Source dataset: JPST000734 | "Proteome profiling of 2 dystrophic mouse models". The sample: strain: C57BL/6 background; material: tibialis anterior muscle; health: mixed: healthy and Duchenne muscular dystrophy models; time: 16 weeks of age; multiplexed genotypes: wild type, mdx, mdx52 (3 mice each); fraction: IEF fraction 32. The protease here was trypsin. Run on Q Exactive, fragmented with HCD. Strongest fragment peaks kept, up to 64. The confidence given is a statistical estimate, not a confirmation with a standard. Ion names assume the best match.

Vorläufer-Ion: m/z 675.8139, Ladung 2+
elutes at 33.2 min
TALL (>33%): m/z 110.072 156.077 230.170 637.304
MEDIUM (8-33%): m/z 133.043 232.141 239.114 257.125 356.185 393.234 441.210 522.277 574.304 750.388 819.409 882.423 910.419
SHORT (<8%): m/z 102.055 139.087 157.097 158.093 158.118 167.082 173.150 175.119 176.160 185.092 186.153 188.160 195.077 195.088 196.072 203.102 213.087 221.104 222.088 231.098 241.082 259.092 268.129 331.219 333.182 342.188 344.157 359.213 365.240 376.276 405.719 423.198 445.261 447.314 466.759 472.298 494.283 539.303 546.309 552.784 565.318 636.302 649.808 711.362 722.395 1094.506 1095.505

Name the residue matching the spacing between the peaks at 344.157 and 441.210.
Gap of 97.053 observed, consistent with residue mass 97.053 for proline (P).

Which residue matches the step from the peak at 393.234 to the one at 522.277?
The gap equals 129.043 and corresponds to glutamate (E), which has a residue mass of 129.043.

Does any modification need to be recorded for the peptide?
Yes, it carries a TMT 6/10/11-plex tag on the N-terminus and carbamidomethylation on C5.

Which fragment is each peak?
102.055 = Imm-E, 110.072 = Imm-H, 133.043 = Imm-C(cam), 156.077 = y1, 157.097 = PS-28 internal, 167.082 = PS-18 internal, 185.092 = PS internal, 230.170 = tag ion, 239.114 = y2-18, 257.125 = y2, 344.157 = y3, 365.240 = a1, 393.234 = b1, 423.198 = y4-18, 441.210 = y4, 494.283 = a2, 522.277 = b2, 637.304 = b3, 722.395 = a4, 750.388 = b4, 882.423 = a5, 910.419 = b5, 1094.506 = b7, 1095.505 = b7 isotope

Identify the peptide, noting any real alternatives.
(+229.16)-YEDIC(+57.02)PSTH (confidence 0.99)